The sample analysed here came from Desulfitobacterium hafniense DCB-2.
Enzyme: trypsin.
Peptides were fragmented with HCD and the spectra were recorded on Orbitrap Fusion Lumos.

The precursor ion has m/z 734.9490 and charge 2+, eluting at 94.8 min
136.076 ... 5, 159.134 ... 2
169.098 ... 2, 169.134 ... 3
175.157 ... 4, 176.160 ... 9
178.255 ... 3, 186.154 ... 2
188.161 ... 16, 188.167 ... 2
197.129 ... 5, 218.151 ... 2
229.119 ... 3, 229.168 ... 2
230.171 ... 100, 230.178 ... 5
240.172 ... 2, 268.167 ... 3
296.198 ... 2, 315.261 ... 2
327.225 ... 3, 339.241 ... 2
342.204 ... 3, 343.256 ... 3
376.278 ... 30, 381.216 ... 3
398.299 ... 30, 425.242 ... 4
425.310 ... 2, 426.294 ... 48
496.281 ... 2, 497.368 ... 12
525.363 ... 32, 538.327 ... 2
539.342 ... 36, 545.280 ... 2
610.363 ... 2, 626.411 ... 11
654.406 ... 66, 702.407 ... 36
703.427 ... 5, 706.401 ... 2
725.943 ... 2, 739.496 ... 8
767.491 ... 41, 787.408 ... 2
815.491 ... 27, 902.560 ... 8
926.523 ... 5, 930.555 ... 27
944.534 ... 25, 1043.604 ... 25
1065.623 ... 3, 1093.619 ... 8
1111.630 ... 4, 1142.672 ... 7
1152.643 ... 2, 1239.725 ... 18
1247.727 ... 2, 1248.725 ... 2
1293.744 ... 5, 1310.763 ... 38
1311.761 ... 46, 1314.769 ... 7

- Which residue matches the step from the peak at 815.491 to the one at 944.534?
  The observed gap, 129.043, agrees with the residue mass of glutamate (E), 129.043.

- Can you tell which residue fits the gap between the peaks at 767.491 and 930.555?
  Gap: 163.064 | Match: tyrosine (Y) | Residue mass: 163.063

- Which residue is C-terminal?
  Residue: lysine (K).

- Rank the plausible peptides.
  {"[TMT6plex]-PVVELYYK[TMT6plex]": "confident, 99%"}

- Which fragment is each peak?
  imm. Y	136.076
int. VE	229.119
cleaved tag	230.171
b1	327.225
int. VEL	342.204
y1	376.278
a2	398.299
b2	426.294
a3	497.368
b3	525.363
y2	539.342
a4	626.411
b4	654.406
y3	702.407
p-H2O++	725.943
a5	739.496
b5	767.491
y4	815.491
a6	902.560
y5-H2O	926.523
b6	930.555
y5	944.534
y6	1043.604
a7	1065.623
b7	1093.619
y7	1142.672

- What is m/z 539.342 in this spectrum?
  The ion y2 gives the peak at m/z 539.342; it corresponds to the last 2 residues (YK), charge 1+.

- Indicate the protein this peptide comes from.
  Phosphoribosylaminoimidazole-succinocarboxamide synthase (purC, B8FP01), residues 116 to 123.